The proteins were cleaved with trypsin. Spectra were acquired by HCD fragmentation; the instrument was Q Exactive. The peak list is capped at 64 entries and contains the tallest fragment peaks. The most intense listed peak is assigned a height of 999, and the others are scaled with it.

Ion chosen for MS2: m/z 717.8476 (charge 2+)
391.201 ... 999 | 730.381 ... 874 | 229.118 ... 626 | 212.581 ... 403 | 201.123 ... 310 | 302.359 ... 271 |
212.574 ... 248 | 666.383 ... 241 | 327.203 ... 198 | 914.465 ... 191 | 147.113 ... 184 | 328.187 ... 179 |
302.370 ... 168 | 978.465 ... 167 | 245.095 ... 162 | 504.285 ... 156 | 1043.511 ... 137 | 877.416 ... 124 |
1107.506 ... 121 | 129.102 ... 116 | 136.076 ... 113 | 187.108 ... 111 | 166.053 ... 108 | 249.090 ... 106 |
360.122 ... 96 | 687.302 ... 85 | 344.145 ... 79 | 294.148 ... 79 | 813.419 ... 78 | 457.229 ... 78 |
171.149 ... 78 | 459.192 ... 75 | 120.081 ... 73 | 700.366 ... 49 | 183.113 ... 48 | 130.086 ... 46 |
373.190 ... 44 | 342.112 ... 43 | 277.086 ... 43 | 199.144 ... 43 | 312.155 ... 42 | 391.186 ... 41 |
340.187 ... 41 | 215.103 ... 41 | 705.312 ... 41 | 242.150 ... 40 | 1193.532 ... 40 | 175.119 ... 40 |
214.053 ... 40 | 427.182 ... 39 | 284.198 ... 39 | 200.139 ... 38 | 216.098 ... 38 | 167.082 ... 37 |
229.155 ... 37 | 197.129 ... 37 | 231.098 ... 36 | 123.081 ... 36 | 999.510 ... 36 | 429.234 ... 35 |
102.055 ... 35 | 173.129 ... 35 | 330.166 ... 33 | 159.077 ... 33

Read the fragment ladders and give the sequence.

Neutral mass 1433.681 Da (precursor m/z 717.8476, 2+).

y series read C-terminus first; origin at water plus a proton (19.018):
y1 147.113: +128.095 = K
y2 294.148: +147.035 = M(+15.99)
y3 391.201: +97.053 = P
y4 504.285: +113.084 = L/I
y6 730.381: +226.096 = tentatively E + P, order unknown
y7 877.416: +147.035 = M(+15.99)
y8 978.465: +101.049 = T
y9 1107.506: +129.041 = E
Beyond the last y ion, up to the whole peptide (MH+): 327.18 = a gap, not read here

With a proton (1.007) as the starting point, the b ladder from the N-terminus reads:
b2 229.118: +228.111 = tentatively D + L/I, or E + V, or M + P, order unknown
b3 328.187: +99.069 = V
b4 457.229: +129.042 = E
b6 705.312: +248.083 = tentatively M(+15.99) + T, order unknown

What the steps support is (228.111 Da)VETM[Oxidation](226.096 Da)LPM[Oxidation]K; they leave the rest open. L = Leu or Ile.

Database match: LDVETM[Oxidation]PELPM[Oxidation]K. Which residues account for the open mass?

228.111: LD, 228.111 by calculation
226.096: PE, 226.095 by calculation
Total: 1433.678 Da calculated, 1433.681 Da from the precursor.

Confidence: near certain
What each peak is: 102.055 = Imm-E; 129.102 = y(1)-H2O; 130.086 = y(1)-NH3; 147.113 = y(1); 187.108 = int. DV-CO; 201.123 = a(2); 215.103 = int. DV; 229.118 = b(2); 231.098 = int. ET; 245.095 = int. M[Oxidation]P; 249.090 = int. TM[Oxidation]; 294.148 = y(2); 312.155 = int. VET-H2O; 327.203 = y(3)-CH4SO; 328.187 = b(3); 330.166 = int. VET; 340.187 = int. PEL; 344.145 = int. DVE; 373.190 = y(3)-H2O; 391.201 = y(3); 429.234 = a(4); 457.229 = b(4); 504.285 = y(4); 666.383 = y(6)-CH4SO; 687.302 = b(6)-H2O; 705.312 = b(6); 730.381 = y(6); 813.419 = y(7)-CH4SO; 877.416 = y(7); 914.465 = y(8)-CH4SO; 978.465 = y(8); 1043.511 = y(9)-CH4SO; 1107.506 = y(9)